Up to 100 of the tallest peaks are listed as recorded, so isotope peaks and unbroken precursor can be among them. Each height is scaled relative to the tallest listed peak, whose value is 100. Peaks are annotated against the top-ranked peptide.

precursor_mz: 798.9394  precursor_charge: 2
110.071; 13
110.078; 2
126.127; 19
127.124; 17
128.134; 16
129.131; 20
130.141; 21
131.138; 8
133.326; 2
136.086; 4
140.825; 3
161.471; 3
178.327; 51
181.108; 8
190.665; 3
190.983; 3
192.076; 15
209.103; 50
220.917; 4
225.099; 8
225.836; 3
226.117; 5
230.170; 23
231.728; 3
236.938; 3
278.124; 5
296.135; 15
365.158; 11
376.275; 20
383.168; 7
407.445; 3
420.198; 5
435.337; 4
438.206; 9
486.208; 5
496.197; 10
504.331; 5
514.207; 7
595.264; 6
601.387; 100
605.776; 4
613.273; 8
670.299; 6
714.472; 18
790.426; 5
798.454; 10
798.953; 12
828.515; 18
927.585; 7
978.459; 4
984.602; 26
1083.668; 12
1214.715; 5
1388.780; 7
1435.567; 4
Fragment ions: 376.275 y1 | 504.331 y2 | 601.387 y3 | 714.472 y4 | 828.515 y5 | 927.585 y6 | 984.602 y7 | 1083.668 y8 | 1214.715 y9 | 1388.780 y11 | 209.103 b2 | 296.135 b3 | 383.168 b4 | 514.207 b5 | 613.273 b6 | 670.299 b7 | 278.124 b3-H2O | 365.158 b4-H2O | 496.197 b5-H2O | 595.264 b6-H2O | 181.108 a2 | 790.426 precursor-NH3^2 | 225.099 int(HS) | 226.117 int(PQ) | 110.071 H immonium | 230.170 intact tag | 126.127 reporter ion | 127.124 reporter ion | 128.134 reporter ion | 129.131 reporter ion | 130.141 reporter ion | 131.138 reporter ion
Peptide: AHSSMVGVNLPQK[TMT6plex] (confidence 99%)
Modifications: a TMT 6/10/11-plex tag on K13
Formula: C66[13C]4H118N19[15N]O20S
Monoisotopic mass: 1595.8657 Da
Precursor mass error: -0.9 ppm
Matched intensity: 76%
Protein: Phosphoglycerate kinase 1 (PGK1, P00558)
Species: Homo sapiens
Neutral mass: 1595.864 Da

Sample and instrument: The sample derives from Homo sapiens. Conditions of this sample: material: cultured cells. The peptides come from proteins digested with trypsin. The instrument in this experiment was Orbitrap Fusion Lumos; ions were fragmented by HCD.